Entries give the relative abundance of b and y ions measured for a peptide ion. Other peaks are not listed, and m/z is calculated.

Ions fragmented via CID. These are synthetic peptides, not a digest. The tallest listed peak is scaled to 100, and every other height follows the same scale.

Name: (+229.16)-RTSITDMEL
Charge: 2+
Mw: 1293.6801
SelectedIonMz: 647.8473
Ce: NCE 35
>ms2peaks
x=261.145 y=1.0 "y2",
x=344.221 y=2.0 "b4^2",
x=386.271 y=1.0 "b1",
x=394.745 y=2.0 "b5^2",
x=452.258 y=100.0 "b6^2",
x=517.779 y=12.0 "b7^2",
x=574.351 y=1.0 "b3",
x=582.300 y=41.0 "b8^2",
x=687.435 y=1.0 "b4",
x=903.510 y=5.0 "b6",
x=1034.550 y=3.0 "b7",
x=1163.593 y=1.0 "b8"
//

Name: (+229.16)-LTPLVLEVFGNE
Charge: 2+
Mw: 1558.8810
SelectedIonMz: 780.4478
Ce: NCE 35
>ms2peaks
x=319.125 y=6.8 "y3",
x=343.254 y=6.8 "b1",
x=444.302 y=16.4 "b2",
x=466.193 y=30.1 "y4",
x=541.355 y=4.1 "b3",
x=565.262 y=13.7 "y5",
x=654.439 y=2.7 "b4",
x=694.304 y=8.2 "y6",
x=753.507 y=54.8 "b5",
x=807.388 y=17.8 "y7",
x=866.591 y=15.1 "b6",
x=995.634 y=37.0 "b7",
x=1094.702 y=100.0 "b8",
x=1116.594 y=8.2 "y10",
x=1217.641 y=4.1 "y11",
x=1241.771 y=24.7 "b9",
x=1298.792 y=13.7 "b10"
//

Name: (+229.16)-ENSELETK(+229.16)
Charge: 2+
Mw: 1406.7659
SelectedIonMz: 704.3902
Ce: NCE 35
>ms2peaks
x=359.213 y=38.0 "b1",
x=360.229 y=8.0 "y4^2",
x=376.276 y=37.0 "y1",
x=424.750 y=1.0 "y5^2",
x=473.256 y=23.0 "b2",
x=477.323 y=100.0 "y2",
x=525.287 y=3.0 "y7^2",
x=560.288 y=20.0 "b3",
x=606.366 y=41.0 "y3",
x=689.330 y=81.0 "b4",
x=719.450 y=61.0 "y4",
x=802.414 y=42.0 "b5",
x=848.493 y=22.0 "y5",
x=931.457 y=79.0 "b6",
x=935.525 y=30.0 "y6",
x=1032.505 y=31.0 "b7",
x=1049.568 y=46.0 "y7"
//

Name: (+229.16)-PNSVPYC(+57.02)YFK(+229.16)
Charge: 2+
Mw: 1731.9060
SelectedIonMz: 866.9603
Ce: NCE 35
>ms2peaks
x=376.276 y=7.0 "y1",
x=441.266 y=6.0 "b2",
x=523.344 y=6.0 "y2",
x=528.298 y=28.0 "b3",
x=627.366 y=37.0 "b4",
x=686.407 y=7.0 "y3",
x=846.438 y=6.0 "y4",
x=887.482 y=2.0 "b6",
x=1009.501 y=3.0 "y5",
x=1047.513 y=3.0 "b7",
x=1106.554 y=100.0 "y6",
x=1205.623 y=6.0 "y7",
x=1210.576 y=3.0 "b8",
x=1292.655 y=3.0 "y8",
x=1357.645 y=4.0 "b9",
x=1406.698 y=1.0 "y9"
//